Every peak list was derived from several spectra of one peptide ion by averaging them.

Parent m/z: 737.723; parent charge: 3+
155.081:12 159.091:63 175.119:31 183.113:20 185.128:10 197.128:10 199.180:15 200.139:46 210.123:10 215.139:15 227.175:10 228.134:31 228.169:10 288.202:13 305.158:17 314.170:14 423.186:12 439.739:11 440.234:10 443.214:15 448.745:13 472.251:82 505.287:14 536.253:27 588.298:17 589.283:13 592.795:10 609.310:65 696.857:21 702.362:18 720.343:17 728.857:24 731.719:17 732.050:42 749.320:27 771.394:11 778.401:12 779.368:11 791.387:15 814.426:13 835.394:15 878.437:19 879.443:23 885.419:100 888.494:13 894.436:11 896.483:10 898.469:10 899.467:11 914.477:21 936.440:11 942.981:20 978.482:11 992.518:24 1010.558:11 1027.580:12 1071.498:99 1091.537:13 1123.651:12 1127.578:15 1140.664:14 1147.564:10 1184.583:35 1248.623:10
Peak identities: y1 +R (175.119) | y4 +PAE (472.251) | y5 +H (609.310) | y5++ (305.158) | y7 +FE (885.419) | y7++ (443.214) | y8 +W (1071.498) | y8++ (536.253) | y9 +L (1184.583) | y9++ (592.795) | y16++ (942.981) | y17++ +V (992.518) | b2 +QV (228.134) | b10 (1027.580) | b11 +L (1140.664) | y6-H2O (720.343) | b2-H2O (210.123) | b9-H2O (896.483) | b9-H2O++ (448.745) | b10-NH3 (1010.558) | b10-H2O++ (505.287) | a2 (200.139) | precursor-H2O+++ (731.719) | precursor-NH3+++ (732.050) | internal-TL-H2O (197.128) | internal-LL-CO (199.180) | internal-TL (215.139) | internal-LL (227.175) | internal-VK (228.169) | immonium W (159.091)
ID: QVVKEGATTLLWFEHPAER (99%)
Formula: C101H155N27O29
Theoretical neutral mass: 2210.1484 Da
Cleavages seen: 8 of 18

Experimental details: The biological source of the sample is Escherichia coli. Ion dissociation was performed by HCD.